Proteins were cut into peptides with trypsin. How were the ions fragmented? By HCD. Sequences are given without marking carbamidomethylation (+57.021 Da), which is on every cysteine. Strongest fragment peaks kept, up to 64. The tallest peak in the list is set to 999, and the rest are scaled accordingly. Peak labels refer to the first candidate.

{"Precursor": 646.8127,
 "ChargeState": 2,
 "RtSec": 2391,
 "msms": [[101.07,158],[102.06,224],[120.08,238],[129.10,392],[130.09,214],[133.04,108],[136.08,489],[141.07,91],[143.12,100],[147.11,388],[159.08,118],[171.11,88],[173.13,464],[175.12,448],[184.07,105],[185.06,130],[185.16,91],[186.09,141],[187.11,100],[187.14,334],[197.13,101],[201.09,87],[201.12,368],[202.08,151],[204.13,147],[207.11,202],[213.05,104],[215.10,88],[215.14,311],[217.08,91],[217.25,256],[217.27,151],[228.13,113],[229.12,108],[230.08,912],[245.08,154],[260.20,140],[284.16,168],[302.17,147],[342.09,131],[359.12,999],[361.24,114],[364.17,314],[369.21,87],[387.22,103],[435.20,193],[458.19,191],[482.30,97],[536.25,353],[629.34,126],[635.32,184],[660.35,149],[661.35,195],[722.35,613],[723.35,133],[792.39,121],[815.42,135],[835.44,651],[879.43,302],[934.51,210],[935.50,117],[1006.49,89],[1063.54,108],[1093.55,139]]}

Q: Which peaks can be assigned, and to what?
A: 147.11 = y1 +K, 204.13 = y2 +G, 364.17 = y3 +C, 435.20 = y4 +A, 536.25 = y5 +T, 635.32 = y6 +V, 722.35 = y7 +S, 835.44 = y8 +L, 934.51 = y9 +V, 1063.54 = y10 +E, 230.08 = b2 +ND, 359.12 = b3 +E, 458.19 = b4 +V, 129.10 = y1-H2O, 130.09 = y1-NH3, 187.11 = y2-NH3, 213.05 = b2-NH3, 342.09 = b3-NH3, 202.08 = a2, 173.13 = internal LS-CO, 201.12 = internal LS, 217.08 = internal DE-CO, 229.12 = internal EV, 245.08 = internal DE, 102.06 = imm(E), 133.04 = imm(C(cam))

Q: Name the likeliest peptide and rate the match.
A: NDEVLSVTACGK [almost certain, 99%]

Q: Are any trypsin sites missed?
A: The peptide contains none.

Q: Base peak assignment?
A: m/z 359.12, ion b3, the first 3 residues (NDE), charge 1+.

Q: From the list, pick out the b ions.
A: b2, b3 and b4.